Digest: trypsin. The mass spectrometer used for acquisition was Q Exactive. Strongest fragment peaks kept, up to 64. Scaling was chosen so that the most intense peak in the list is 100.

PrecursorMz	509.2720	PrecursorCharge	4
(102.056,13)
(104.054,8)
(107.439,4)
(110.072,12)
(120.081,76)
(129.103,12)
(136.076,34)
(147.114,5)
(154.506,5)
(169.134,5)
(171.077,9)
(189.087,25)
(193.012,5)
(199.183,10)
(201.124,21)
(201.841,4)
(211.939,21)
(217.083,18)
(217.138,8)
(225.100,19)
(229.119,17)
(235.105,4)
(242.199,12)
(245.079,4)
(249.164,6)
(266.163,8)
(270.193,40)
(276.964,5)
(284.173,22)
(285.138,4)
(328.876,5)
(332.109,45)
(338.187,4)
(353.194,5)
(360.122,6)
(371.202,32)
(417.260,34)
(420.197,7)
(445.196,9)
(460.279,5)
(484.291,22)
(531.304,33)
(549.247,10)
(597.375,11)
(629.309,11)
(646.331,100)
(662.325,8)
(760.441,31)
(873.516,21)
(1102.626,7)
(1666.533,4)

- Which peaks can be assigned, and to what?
  102.056 imm E, 110.072 imm H, 120.081 imm F, 129.103 y1-H2O, 136.076 imm Y, 147.114 y1, 189.087 int. SE-CO, 201.124 int. IS, 217.083 int. SE, 225.100 int. SH, 229.119 int. DL, 242.199 a2, 245.079 int. ED, 266.163 y2-H2O, 270.193 b2, 284.173 y2, 332.109 int. SED, 353.194 y3-H2O, 371.202 y3, 417.260 b3, 445.196 int. SEDL, 484.291 y4, 531.304 b4, 597.375 y5, 629.309 b5-NH3, 646.331 b5, 760.441 y6, 873.516 y7

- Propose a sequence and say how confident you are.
  RLFNDASEDLLYLISHK
Assignment confidence: very high

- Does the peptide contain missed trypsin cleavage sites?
  The peptide has 1, after R1.

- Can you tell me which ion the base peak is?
  The peak at m/z 646.331 belongs to b5, i.e. the first 5 residues (RLFND), charge 1+.

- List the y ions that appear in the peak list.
  y1, y2, y3, y4, y5, y6 and y7.

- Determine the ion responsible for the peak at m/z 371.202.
  mz=371.202; ion=y3; description=the last 3 residues (SHK), charge 1+